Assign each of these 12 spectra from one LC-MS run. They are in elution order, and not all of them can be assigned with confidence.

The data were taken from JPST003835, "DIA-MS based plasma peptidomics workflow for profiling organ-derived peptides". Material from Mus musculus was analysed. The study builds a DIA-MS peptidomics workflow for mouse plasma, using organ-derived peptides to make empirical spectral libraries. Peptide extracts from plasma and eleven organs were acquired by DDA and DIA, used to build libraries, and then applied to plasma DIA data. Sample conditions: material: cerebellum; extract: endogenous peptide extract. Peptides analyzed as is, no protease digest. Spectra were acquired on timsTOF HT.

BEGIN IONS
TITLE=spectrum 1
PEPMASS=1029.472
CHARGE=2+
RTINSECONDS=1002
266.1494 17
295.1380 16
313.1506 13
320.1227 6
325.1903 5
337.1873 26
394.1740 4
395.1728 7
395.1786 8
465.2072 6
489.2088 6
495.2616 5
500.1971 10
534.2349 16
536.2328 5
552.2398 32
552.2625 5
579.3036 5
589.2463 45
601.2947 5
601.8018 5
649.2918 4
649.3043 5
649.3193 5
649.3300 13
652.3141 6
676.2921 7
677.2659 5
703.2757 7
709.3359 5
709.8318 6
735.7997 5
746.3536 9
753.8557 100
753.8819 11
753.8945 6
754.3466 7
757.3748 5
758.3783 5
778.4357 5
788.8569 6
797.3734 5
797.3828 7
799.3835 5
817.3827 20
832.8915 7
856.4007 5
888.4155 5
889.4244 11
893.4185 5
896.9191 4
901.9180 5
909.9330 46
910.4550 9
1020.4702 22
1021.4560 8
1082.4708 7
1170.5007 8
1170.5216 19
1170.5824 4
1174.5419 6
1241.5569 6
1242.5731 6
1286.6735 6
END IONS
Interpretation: (pyro)-QQPGASPPAAPGPKDSPGETDA
Est. probability: 0.90
Share of listed intensity explained: 62%
Annotation:
266.1494: PPA internal
313.1506: PGAS internal
320.1227: b3-NH3
337.1873: PPAA internal
394.1740: b4
465.2072: b5
500.1971: PGETD internal
534.2349: b6-H2O
552.2398: b6
589.2463: y6
649.2918: b7
746.3536: b8
753.8557: y16(2+)
788.8569: y17-NH3(2+)
797.3734: y17(2+)
799.3835: b9-H2O
817.3827: b9
832.8915: y18(2+)
888.4155: b10
909.9330: y20(2+)
1020.4702: precursor-H2O(2+)
1170.5216: y12
1241.5569: y13

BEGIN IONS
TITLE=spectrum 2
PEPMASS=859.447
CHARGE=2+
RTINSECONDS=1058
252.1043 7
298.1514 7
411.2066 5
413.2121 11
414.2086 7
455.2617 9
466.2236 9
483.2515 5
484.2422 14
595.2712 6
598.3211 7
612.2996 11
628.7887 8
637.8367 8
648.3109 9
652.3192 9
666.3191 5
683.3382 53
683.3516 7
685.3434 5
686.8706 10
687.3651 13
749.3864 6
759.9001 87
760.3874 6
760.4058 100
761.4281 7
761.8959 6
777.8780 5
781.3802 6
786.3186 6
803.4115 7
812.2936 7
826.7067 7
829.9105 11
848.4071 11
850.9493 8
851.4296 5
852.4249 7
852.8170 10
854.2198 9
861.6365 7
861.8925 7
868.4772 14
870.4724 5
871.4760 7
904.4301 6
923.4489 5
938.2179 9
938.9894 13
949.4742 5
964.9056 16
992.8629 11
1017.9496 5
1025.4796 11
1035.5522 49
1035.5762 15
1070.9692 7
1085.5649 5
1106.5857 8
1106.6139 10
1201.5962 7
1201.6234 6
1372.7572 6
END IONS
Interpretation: AQPSVEAPAPPRPTATQ
Est. probability: 0.90
Share of listed intensity explained: 49%
Annotation:
455.2617: a5
466.2236: b5-NH3
483.2515: b5
484.2422: PSVEA internal
595.2712: b6-NH3
612.2996: b6
666.3191: b7-NH3
683.3382: b7
759.9001: y15(2+)
760.4058: y15(2+) iso1
850.9493: precursor-NH3(2+)
851.4296: b9
1035.5522: y10
1106.5857: y11
1201.6234: b12

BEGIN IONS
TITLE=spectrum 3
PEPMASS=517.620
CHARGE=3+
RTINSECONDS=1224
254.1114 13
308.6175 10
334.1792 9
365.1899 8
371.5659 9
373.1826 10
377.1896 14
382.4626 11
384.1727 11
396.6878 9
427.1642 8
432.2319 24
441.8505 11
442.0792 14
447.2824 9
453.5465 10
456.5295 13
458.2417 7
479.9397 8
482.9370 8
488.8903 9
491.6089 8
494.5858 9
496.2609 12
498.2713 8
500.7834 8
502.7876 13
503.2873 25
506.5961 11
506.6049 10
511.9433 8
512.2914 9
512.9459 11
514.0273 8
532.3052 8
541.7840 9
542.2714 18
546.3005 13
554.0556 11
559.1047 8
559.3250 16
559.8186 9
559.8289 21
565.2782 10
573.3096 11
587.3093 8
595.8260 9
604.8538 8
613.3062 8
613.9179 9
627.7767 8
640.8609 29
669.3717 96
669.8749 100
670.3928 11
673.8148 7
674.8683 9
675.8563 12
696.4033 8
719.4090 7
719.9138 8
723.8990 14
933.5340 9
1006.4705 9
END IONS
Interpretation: NVGYLAHAIHQVTK
Est. probability: 0.90
Share of listed intensity explained: 36%
Annotation:
254.1114: b3-NH3
334.1792: GYL internal
502.7876: y9(2+)
511.9433: precursor-NH3(3+)
559.3250: y10(2+)
559.8289: y10(2+) iso1
640.8609: y11(2+)
669.3717: y12(2+)
669.8749: y12(2+) iso1
933.5340: y8

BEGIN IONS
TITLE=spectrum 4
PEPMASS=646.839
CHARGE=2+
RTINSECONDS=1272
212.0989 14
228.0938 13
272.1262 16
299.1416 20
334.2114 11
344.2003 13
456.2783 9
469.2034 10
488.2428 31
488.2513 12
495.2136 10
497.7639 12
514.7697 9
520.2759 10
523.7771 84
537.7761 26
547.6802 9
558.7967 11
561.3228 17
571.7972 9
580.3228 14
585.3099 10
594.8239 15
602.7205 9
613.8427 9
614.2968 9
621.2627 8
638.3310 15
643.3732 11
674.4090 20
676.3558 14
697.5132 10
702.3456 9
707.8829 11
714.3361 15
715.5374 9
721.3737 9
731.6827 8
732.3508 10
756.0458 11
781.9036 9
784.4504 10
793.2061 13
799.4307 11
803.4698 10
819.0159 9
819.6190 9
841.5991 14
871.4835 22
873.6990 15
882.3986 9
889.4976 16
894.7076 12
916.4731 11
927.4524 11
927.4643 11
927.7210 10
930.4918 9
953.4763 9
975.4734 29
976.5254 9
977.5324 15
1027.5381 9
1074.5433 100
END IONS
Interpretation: ASASSTNLKDVLS
Est. probability: 0.99
Share of listed intensity explained: 44%
Annotation:
456.2783: LKDV internal
488.2428: b10(2+)
523.7771: y10-NH3(2+)
537.7761: b11(2+)
558.7967: y11-H2O(2+)
561.3228: y5
585.3099: b12-H2O(2+)
638.3310: precursor-NH3(2+)
674.4090: y6
714.3361: b8-H2O
732.3508: b8
871.4835: y8-H2O
889.4976: y8
975.4734: b10
976.5254: y9
1074.5433: b11

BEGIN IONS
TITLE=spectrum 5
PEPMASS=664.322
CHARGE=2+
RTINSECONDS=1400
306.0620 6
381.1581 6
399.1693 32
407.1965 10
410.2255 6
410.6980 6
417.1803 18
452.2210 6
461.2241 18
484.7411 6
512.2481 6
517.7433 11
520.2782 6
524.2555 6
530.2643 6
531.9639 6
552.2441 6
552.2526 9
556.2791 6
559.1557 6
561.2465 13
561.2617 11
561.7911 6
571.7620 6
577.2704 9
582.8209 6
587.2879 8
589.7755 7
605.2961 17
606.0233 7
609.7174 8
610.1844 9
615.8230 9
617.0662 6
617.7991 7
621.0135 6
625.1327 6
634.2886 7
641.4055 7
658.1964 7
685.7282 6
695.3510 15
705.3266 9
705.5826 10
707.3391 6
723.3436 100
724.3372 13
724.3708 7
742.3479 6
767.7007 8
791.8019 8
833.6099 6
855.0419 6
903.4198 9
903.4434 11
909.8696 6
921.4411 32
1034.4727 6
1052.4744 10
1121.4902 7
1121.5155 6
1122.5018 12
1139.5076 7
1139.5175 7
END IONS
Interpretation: PGPQGGTGAPTMSLG
Est. probability: 0.90
Share of listed intensity explained: 39%
Annotation:
407.1965: y4
417.1803: PTMS internal
530.2643: PTMSL internal
577.2704: b7-H2O
587.2879: y6-H2O
605.2961: y6
634.2886: b8-H2O
695.3510: a9
705.3266: b9-H2O
723.3436: b9
921.4411: b11
1034.4727: b12-H2O
1052.4744: b12
1121.5155: b13-H2O
1139.5175: b13

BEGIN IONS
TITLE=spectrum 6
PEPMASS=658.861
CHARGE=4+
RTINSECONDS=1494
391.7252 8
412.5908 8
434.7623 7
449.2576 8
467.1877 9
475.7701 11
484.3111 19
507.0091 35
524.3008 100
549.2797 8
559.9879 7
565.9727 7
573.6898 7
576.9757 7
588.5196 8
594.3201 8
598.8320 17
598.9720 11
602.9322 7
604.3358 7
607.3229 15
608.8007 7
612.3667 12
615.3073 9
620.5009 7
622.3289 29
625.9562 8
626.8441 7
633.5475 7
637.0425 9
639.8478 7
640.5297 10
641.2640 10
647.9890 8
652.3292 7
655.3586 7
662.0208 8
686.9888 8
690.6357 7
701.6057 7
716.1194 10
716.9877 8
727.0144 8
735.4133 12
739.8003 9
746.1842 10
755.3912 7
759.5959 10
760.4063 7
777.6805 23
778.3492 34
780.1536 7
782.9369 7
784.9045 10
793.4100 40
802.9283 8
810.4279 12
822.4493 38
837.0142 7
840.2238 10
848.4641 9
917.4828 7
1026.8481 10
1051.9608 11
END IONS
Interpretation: (ac)-SLKIQTSNVTNKNDPKSINSRVF
Est. probability: 0.90
Share of listed intensity explained: 36%
Annotation:
391.7252: b7-H2O(2+)
475.7701: y8(2+)
484.3111: b4
524.3008: y9(2+)
612.3667: b5
622.3289: y5
735.4133: y6
784.9045: b14-NH3(2+)
793.4100: b14(2+)
810.4279: y14(2+)
822.4493: y7

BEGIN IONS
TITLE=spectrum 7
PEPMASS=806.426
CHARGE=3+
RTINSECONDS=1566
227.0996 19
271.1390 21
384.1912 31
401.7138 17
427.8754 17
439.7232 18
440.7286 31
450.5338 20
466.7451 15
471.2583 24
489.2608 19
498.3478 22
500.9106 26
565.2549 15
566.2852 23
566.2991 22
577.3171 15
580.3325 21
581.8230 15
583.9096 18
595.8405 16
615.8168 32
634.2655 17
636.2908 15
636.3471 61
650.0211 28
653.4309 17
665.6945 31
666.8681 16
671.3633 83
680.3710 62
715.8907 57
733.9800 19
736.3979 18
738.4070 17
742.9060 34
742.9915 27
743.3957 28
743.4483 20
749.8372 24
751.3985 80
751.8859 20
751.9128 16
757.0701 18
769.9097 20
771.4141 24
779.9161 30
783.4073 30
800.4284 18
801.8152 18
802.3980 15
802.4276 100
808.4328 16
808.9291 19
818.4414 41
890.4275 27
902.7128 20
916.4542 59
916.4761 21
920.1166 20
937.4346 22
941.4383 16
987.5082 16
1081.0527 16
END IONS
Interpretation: QKPSQDVPPPITAAAGGPPHPQLN
Est. probability: 0.90
Share of listed intensity explained: 49%
Annotation:
271.1390: AAAG internal
401.7138: y7(2+)
440.7286: b8(2+)
471.2583: y4
489.2608: b9(2+)
615.8168: y13(2+)
636.3471: b12-NH3(2+)
671.3633: b13-H2O(2+)
680.3710: b13(2+)
715.8907: b14(2+)
751.3985: b15(2+)
771.4141: b16-NH3(2+)
779.9161: b16(2+)
783.4073: b7
800.4284: precursor-H2O(3+)
802.4276: y7
808.4328: b17(2+)
808.9291: y17-H2O(2+)
916.4542: y9
916.4761: y19-NH3(2+)
987.5082: y10
1081.0527: y22(2+)

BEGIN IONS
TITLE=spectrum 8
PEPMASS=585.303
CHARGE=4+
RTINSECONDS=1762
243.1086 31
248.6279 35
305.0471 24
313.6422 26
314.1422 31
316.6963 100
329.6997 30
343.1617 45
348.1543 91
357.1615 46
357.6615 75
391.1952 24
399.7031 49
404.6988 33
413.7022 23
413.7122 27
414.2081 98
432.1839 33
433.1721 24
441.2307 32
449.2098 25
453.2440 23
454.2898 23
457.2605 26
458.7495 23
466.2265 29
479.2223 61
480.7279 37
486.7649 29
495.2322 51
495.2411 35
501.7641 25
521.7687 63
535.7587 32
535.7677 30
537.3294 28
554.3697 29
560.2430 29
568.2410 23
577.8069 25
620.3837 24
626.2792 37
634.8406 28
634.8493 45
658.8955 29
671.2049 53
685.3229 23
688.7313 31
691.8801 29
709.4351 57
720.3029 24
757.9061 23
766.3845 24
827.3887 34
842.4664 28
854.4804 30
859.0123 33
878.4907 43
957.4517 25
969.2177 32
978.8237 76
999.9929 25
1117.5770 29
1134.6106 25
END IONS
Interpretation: SRGGHMSLMLPGYNQAAGKLLH
Est. probability: 0.90
Share of listed intensity explained: 26%
Annotation:
313.6422: b6(2+)
348.1543: b7-H2O(2+)
357.1615: b7(2+)
404.6988: b8-H2O(2+)
413.7022: b8(2+)
432.1839: PGYN internal
479.2223: b9(2+)
495.2411: b5
535.7677: b10(2+)
560.2430: PGYNQ internal
577.8069: y11-NH3(2+)
626.2792: b6
634.8406: y12(2+)
685.3229: b13-H2O(2+)
709.4351: y7
1117.5770: y21-NH3(2+)

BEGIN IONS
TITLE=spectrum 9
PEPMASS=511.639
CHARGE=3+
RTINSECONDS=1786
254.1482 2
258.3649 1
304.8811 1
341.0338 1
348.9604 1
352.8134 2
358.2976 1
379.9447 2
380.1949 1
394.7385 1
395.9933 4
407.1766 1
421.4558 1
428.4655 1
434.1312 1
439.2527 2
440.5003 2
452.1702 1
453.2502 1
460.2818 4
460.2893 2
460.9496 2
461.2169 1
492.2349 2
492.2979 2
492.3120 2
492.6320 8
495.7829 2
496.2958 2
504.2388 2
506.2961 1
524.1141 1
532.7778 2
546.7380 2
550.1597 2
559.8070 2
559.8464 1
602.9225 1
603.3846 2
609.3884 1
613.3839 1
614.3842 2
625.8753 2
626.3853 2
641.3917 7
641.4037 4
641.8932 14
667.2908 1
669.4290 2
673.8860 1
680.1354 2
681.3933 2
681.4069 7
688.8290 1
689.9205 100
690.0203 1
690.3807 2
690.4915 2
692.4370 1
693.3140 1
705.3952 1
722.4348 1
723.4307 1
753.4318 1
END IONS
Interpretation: GPPGLQGRLQRLLQ
Est. probability: 0.60
Annotation:
460.2818: y12(3+)
492.3120: y8(2+)
492.6320: y13(3+)
641.3917: y11(2+)
681.4069: y12-NH3(2+)
689.9205: y12(2+)

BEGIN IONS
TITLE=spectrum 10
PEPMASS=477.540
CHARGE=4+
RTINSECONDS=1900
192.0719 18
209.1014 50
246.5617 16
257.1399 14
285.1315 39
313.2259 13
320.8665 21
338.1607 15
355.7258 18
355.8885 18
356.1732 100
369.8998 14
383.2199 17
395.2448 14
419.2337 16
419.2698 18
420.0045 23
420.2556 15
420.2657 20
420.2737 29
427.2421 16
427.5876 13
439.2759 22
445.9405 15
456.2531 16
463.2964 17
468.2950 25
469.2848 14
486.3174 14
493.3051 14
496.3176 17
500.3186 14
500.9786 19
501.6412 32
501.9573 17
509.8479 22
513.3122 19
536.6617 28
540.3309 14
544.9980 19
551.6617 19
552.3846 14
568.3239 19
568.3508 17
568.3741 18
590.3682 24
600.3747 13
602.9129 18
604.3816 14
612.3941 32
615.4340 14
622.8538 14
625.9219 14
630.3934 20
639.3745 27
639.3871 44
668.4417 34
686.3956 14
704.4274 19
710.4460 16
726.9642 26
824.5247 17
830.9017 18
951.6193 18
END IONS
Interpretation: AHFVLSKRGPLAKIWLA
Est. probability: 0.90
Share of listed intensity explained: 24%
Annotation:
209.1014: b2
338.1607: b3-H2O
356.1732: b3
383.2199: b7-H2O(2+)
439.2759: KRGP internal
469.2848: b13(3+)
540.3309: a5
568.3239: b5
630.3934: y5
639.3745: b12(2+)
726.9642: y13(2+)

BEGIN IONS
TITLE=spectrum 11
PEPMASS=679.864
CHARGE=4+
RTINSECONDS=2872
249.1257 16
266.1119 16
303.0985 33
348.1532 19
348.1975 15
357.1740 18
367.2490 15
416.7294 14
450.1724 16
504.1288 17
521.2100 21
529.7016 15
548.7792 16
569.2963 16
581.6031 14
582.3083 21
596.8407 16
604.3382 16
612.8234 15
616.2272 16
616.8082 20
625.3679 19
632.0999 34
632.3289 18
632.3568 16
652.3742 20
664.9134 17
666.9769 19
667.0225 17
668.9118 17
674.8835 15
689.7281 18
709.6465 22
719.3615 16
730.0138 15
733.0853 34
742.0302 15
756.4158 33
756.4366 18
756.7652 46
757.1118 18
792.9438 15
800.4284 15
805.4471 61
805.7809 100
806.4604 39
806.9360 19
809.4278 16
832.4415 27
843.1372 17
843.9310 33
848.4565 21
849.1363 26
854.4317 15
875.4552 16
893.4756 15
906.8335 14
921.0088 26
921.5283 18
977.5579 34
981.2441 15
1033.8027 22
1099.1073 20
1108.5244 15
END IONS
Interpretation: (ac)-MEFAELIKTPRVDNVVLHRPFY
Est. probability: 0.99
Share of listed intensity explained: 40%
Annotation:
303.0985: b2
348.1532: EFA internal
416.7294: y6(2+)
450.1724: b3
521.2100: b4
582.3083: y4
604.3382: y20(4+)
689.7281: y17(3+)
719.3615: y5
756.4366: y19(3+)
756.7652: y19(3+) iso1
805.4471: y20(3+)
805.7809: y20(3+) iso1
832.4415: y6
843.9310: b14(2+)
848.4565: y21(3+)
893.4756: b15(2+)
921.0088: y15(2+)
977.5579: y16(2+)

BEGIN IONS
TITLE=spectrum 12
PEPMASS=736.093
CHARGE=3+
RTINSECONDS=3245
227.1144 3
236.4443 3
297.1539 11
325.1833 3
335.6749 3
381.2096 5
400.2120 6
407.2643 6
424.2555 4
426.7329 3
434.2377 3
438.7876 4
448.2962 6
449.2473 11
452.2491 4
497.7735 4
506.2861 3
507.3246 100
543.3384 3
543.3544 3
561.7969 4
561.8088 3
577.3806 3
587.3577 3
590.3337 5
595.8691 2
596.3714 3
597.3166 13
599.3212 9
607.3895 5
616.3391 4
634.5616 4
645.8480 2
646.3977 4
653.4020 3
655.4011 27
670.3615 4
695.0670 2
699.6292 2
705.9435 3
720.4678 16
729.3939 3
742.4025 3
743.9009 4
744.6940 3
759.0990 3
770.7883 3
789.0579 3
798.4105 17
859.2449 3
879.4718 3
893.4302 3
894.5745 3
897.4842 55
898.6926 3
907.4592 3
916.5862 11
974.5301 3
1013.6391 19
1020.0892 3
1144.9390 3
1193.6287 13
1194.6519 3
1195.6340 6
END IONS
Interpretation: APPSVFAQVPQAPPVLVFKLT
Est. probability: 0.90
Share of listed intensity explained: 67%
Annotation:
297.1539: PQA internal
407.2643: PPVL internal
424.2555: a5
434.2377: b5-H2O
452.2491: b5
507.3246: y9(2+)
590.3337: PQAPPV internal
599.3212: b6
607.3895: y5
646.3977: y12-H2O(2+)
653.4020: PPVLVF internal
655.4011: y12(2+)
670.3615: b7
720.4678: y6
798.4105: b8
879.4718: b9-H2O
897.4842: b9
916.5862: y8
1013.6391: y9
1193.6287: b12